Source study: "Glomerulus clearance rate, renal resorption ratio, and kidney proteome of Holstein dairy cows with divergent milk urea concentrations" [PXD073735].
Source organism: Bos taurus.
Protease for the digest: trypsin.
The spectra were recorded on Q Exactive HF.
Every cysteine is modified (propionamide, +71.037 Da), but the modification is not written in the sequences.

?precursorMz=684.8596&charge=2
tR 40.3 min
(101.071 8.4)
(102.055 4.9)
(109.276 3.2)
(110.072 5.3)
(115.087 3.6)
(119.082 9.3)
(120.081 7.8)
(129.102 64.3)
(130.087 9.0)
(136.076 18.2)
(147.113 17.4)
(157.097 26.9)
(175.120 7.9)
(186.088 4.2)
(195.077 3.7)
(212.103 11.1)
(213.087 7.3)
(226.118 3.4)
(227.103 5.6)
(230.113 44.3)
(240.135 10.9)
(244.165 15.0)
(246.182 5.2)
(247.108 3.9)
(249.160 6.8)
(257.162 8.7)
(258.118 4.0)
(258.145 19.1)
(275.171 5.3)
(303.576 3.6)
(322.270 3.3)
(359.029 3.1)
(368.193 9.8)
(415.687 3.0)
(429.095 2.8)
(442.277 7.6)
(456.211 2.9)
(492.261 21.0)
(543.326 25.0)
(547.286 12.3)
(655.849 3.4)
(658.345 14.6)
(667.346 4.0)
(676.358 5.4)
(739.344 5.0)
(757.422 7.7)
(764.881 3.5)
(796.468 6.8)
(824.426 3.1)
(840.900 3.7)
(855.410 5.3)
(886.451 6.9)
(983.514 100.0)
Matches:
  GVTQPEVDTPLGR	confident
PTMs: none | Chemical formula: C58H97N17O21 | Theoretical neutral mass: 1367.7045 Da | Mass error: +0.1 ppm | Explained intensity: 67% | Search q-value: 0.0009 | From protein: Carboxylic ester hydrolase (CES3, F1MI11) | Residues: 33-45 | Species: Bos taurus | Order not shown by the fragments: G1-V2, P5-E6, P10-G12
Explained peaks:
imm Q: 101.071
imm E: 102.055
a2: 129.102
b2: 157.097
y1: 175.120
internal TQ-H2O: 212.103
internal QP: 226.118
internal PE: 227.103
internal TQ: 230.113
b3-H2O: 240.135
b3: 258.145
b4-H2O: 368.193
y4: 442.277
internal TQPE: 456.211
y9 2+: 492.261
y5: 543.326
y10-H2O 2+: 547.286
y6: 658.345
y7: 757.422
y9: 983.514